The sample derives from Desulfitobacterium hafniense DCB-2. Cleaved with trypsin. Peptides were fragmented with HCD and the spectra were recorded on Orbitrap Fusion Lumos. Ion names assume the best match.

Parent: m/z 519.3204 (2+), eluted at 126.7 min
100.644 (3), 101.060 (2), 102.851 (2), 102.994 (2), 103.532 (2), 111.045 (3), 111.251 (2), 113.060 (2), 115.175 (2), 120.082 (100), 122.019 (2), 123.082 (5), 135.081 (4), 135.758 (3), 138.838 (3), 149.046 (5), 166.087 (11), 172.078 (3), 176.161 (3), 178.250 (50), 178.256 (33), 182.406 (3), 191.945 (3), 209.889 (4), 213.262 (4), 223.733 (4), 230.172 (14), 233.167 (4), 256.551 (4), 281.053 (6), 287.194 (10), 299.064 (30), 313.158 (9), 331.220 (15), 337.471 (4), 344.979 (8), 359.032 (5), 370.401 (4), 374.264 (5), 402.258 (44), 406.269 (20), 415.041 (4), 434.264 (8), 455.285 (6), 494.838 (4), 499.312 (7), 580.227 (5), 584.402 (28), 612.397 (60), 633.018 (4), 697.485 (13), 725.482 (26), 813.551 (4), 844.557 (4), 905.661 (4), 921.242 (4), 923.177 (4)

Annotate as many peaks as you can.
  120.082 imm. F
  166.087 y1
  230.172 tag ion
  313.158 y2
  331.220 b1
  374.264 a2
  402.258 b2
  499.312 b3
  584.402 a4
  612.397 b4
  697.485 a5
  725.482 b5

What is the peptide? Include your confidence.
(+229.16)-TAPILFF (98%)